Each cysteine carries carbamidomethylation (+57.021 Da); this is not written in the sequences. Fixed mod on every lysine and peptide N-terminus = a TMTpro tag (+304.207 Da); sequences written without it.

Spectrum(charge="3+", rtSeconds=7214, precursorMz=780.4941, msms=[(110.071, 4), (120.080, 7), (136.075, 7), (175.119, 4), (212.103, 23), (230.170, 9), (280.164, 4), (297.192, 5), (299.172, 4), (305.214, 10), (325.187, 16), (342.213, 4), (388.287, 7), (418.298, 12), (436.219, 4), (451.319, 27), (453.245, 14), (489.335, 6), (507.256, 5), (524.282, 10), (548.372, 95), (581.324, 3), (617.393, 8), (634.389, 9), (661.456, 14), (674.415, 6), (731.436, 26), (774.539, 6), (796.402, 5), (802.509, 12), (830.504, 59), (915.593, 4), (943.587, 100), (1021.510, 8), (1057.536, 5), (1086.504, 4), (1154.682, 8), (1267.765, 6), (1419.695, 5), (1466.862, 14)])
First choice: IAQGGVLPNIQAVLLPK (0.99)
PTMs: only the fixed ones
Matched intensity: 83%
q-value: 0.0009
Measured neutral mass: 2338.460 Da
Identified fragments: 212.103 internal PN | 299.172 internal QAV | 305.214 intact tag | 325.187 internal LPN | 418.298 b1 | 451.319 y1 | 453.245 internal PNIQ | 489.335 b2 | 524.282 internal PNIQA | 548.372 y2 | 617.393 b3 | 661.456 y3 | 674.415 b4 | 731.436 b5 | 774.539 y4 | 802.509 a6 | 830.504 b6 | 915.593 a7 | 943.587 b7 | 1154.682 b9 | 1267.765 b10 | 1466.862 b12

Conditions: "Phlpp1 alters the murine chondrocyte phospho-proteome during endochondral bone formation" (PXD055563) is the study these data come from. Sample species: Mus musculus. Sample conditions: material: chondrocytes; extract: total protein (unenriched); fraction: 01. Digestion: trypsin. What were the spectra measured on? Orbitrap Fusion Lumos.